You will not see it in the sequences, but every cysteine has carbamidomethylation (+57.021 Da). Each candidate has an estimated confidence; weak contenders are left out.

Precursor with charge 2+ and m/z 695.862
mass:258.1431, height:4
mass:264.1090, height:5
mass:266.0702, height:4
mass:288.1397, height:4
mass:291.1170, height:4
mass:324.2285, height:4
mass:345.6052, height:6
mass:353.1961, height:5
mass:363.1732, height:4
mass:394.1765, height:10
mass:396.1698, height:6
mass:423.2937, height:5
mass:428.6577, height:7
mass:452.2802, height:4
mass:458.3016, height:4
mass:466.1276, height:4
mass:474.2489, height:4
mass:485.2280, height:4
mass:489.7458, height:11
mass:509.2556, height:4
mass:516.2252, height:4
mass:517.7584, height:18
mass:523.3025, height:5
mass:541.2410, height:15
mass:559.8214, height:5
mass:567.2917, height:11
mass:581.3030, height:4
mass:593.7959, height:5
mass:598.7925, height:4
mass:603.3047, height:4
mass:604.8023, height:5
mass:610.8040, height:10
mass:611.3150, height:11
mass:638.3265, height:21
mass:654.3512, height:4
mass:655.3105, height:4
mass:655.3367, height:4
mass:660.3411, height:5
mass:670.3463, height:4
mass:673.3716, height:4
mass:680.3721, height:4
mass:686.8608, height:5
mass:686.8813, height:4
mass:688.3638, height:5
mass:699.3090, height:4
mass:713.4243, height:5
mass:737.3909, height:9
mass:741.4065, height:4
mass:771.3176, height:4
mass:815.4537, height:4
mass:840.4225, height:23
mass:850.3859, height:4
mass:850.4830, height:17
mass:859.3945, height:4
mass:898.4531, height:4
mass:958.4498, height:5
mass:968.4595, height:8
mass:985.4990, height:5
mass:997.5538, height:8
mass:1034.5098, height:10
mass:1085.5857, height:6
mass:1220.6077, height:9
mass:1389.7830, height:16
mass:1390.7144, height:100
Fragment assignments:
| m/z | ion |
|---|---|
| 394.1765 | y3 +SCK |
| 541.2410 | y4 +F |
| 840.4225 | y7 +SVI |
| 1034.5098 | y9 +GH |
| 517.7584 | y9++ |
| 567.2917 | y10++ +V |
| 1220.6077 | y11 +S |
| 610.8040 | y11++ |
| 660.3411 | y12++ +V |
| 258.1431 | b3 +AVS |
| 638.3265 | b7 |
| 737.3909 | b8 +V |
| 850.4830 | b9 +I |
| 997.5538 | b10 +F |
| 686.8608 | precursor-H2O++ |
| 1390.7144 | precursor |
Candidate peptides: {"AVSVGHSVIFSCK": "99%"}
PTMs: only the fixed ones | Formula: C61H99N17O18S | Cleavages seen: 9 of 12

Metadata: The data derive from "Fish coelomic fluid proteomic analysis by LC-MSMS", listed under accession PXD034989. The protease used was trypsin. The peptides were measured on timsTOF Pro.